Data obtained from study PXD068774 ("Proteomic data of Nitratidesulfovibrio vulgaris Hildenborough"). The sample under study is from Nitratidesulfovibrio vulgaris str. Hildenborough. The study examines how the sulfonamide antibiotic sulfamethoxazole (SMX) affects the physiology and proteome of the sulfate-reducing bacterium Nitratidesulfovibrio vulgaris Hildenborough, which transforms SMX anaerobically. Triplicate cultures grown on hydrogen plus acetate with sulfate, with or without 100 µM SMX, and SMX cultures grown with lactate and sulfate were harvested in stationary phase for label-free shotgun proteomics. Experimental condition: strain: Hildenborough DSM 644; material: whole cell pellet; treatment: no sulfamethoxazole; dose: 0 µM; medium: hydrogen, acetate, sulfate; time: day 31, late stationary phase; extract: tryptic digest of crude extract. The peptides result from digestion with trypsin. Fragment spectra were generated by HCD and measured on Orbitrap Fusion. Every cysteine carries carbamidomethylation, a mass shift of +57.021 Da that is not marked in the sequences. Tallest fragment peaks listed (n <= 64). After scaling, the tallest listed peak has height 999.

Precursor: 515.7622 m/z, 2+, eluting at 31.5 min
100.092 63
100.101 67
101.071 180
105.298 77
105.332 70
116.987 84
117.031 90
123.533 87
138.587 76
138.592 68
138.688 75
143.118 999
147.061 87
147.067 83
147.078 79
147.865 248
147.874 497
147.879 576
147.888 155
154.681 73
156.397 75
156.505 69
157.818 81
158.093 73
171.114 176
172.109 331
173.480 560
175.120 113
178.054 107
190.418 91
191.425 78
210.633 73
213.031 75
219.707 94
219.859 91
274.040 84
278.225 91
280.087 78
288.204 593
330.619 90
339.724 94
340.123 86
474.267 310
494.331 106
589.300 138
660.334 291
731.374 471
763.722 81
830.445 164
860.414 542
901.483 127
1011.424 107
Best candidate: GIEAADADLR
Confidence: confident
Mods: none; Theoretical neutral mass: 1029.5091 Da; Matched intensity: 40%; Backbone bonds with an ion: 7 of 9; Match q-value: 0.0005; Residues whose order the peaks leave open: G1-I2, A7-D8
Labelled peaks: {"y1": 175.120, "y2": 288.204, "y4": 474.267, "y5": 589.300, "y6": 660.334, "y7": 731.374, "y8": 860.414, "b2": 171.114, "y1-NH3": 158.093, "a2": 143.118}